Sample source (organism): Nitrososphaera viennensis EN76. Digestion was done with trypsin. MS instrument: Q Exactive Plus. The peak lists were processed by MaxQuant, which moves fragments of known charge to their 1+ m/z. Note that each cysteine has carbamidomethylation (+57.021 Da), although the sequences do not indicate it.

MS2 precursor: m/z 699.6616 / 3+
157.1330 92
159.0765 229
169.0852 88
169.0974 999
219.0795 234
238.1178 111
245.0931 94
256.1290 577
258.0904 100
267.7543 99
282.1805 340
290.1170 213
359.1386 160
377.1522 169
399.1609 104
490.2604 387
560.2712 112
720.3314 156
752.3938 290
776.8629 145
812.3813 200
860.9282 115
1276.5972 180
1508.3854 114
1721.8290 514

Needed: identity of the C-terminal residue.
The residue is lysine (K).

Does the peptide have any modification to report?
The answer is no.

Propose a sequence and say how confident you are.
TGMSPAIYDNGTHYVTNQK
Posterior probability: 99%

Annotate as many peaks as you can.
b2: 159.0765
internal-SPA-H2O: 238.1178
internal-SPA: 256.1290
internal-PAI: 282.1805
b3: 290.1170
b4-H2O: 359.1386
b4: 377.1522
y4: 490.2604
internal-PAIYD: 560.2712
y12++: 720.3314
y6: 752.3938
y13++: 776.8629
y14++: 812.3813
y15++: 860.9282
y11: 1276.5972

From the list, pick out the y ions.
y4, y6, y11, y12, y13, y14 and y15.

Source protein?
Carboxypeptidase regulatory-like domain-containing protein (NVIE_014210, A0A060HQ32), residues 72 to 90.